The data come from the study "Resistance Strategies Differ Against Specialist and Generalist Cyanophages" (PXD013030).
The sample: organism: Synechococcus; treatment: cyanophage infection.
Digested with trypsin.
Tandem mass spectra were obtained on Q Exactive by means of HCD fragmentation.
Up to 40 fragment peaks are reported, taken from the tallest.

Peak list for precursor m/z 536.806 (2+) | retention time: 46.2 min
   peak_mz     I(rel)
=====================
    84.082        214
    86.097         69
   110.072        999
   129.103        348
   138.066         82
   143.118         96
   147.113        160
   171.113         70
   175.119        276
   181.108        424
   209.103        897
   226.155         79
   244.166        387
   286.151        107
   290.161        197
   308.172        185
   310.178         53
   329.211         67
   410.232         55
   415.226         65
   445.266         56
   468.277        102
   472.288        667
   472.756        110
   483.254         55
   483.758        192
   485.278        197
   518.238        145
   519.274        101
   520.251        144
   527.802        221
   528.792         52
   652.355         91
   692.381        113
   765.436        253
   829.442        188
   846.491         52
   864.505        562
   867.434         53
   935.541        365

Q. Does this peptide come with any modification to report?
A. No reportable modification.

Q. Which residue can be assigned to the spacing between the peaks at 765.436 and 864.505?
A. The gap equals 99.069 and corresponds to valine (V), which has a residue mass of 99.068.

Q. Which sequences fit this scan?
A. HAVIDRHPK (near certain)

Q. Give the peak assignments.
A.
- 84.082: imm(K-NH3)
- 86.097: imm(L/I)
- 110.072: imm(H)
- 129.103: y1-H2O
- 143.118: int AV-CO
- 147.113: y1
- 171.113: int AV
- 181.108: a2
- 209.103: b2
- 226.155: y2-H2O
- 244.166: y2
- 290.161: b3-H2O
- 308.172: b3
- 415.226: b7^2
- 468.277: y8^2
- 527.802: precursor-H2O^2
- 652.355: y5
- 692.381: b6
- 765.436: y6
- 829.442: b7
- 846.491: y7-H2O
- 864.505: y7
- 935.541: y8

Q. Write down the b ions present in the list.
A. b2, b3, b6 and b7.

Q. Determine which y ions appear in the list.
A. y1, y2, y5, y6, y7 and y8.

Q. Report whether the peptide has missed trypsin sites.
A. Number missed: 1, directly after R6.

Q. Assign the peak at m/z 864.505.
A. m/z 864.505 = y7; the last 7 residues (VIDRHPK), charge 1+.